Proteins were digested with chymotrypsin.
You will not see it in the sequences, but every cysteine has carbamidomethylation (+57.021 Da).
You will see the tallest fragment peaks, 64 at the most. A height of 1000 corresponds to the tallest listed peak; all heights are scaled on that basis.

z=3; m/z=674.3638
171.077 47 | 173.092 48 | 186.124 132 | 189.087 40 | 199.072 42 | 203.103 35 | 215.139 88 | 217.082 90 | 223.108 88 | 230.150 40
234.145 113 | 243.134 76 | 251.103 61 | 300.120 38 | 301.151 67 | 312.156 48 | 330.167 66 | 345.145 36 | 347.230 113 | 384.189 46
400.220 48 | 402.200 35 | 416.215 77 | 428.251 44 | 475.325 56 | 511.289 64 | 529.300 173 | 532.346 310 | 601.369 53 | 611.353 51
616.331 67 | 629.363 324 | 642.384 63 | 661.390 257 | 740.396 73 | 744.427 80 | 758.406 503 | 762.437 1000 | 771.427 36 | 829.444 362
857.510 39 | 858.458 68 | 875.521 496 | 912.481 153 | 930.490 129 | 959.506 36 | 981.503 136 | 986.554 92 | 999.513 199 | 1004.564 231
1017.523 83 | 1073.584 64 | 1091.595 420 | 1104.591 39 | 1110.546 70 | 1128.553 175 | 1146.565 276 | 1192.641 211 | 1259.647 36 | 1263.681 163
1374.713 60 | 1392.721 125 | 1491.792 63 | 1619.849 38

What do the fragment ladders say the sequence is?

Precursor m/z 674.3638, charge 3+, neutral mass 2020.070 Da.

y fragments, read from the C-terminus, starting with one water and one proton (19.018):
y2 234.145: +215.127 = a gap that fits K + S (order open)
y3 347.230: +113.085 = L/I
y4 475.325: +128.095 = K
y5 532.346: +57.021 = G
y6 661.390: +129.044 = E
y7 762.437: +101.047 = T
y8 875.521: +113.084 = L/I
y9 1004.564: +129.043 = E
y10 1091.595: +87.031 = S
y11 1192.641: +101.046 = T
y12 1263.681: +71.040 = A
y13 1392.721: +129.040 = E
y14 1491.792: +99.071 = V
y? 1619.849: +128.057 = a gap that fits Q, or A + G (order open)
The whole peptide (MH+) lies 401.23 above the last y ion, matching residues left unassigned

b series, read from the N-terminus, beginning at a proton (1.007):
b2 230.150: +229.143 = a gap that fits K + T (order open)
b? 629.363: +399.213 = residues left unassigned
b? 758.406: +129.043 = E
b? 829.444: +71.038 = A
b? 930.490: +101.046 = T
b? 1017.523: +87.033 = S
b? 1146.565: +129.042 = E
b? 1259.647: +113.082 = L/I

The complement of y 1619.849 lies 172.09 from b 230.150: a gap that fits A + T (order open)

Result: (229.143 Da)(172.09 Da)(128.057 Da)VEATSELTEGKL(215.127 Da), incomplete where a mass is shown. Any L could be I.

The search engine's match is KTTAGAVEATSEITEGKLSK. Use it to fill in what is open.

- KT: calculated 229.143, observed 229.143
- TA: calculated 172.085, observed 172.09
- GA: calculated 128.059, observed 128.057
- SK: calculated 215.127, observed 215.127
Calculated mass 2020.069 Da; observed 2020.070 Da.

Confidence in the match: 99%
Fragment assignments: 171.08 int(TS-H2O); 173.09 int(TA); 186.12 int(GK); 189.09 int(TS); 199.07 int(SE-H2O); 203.10 int(TT); 215.14 int(IT); 217.08 int(SE); 230.15 b2; 234.15 y2; 243.13 int(EI); 301.15 int(TAGA); 312.16 int(SEI-H2O); 330.17 int(SEI); 347.23 y3; 416.22 int(TEGK); 428.25 int(EGKL); 475.33 y4; 532.35 y5; 601.37 a7; 611.35 b7-H2O; 629.36 b7; 661.39 y6; 740.40 b8-H2O; 744.43 y7-H2O; 758.41 b8; 762.44 y7; 829.44 b9; 857.51 y8-H2O; 875.52 y8; 912.48 b10-H2O; 930.49 b10; 986.55 y9-H2O; 999.51 b11-H2O; 1004.56 y9; 1017.52 b11; 1073.58 y10-H2O; 1091.60 y10; 1128.55 b12-H2O; 1146.57 b12; 1192.64 y11; 1259.65 b13; 1263.68 y12; 1374.71 y13-H2O; 1392.72 y13; 1491.79 y14; 1619.85 y16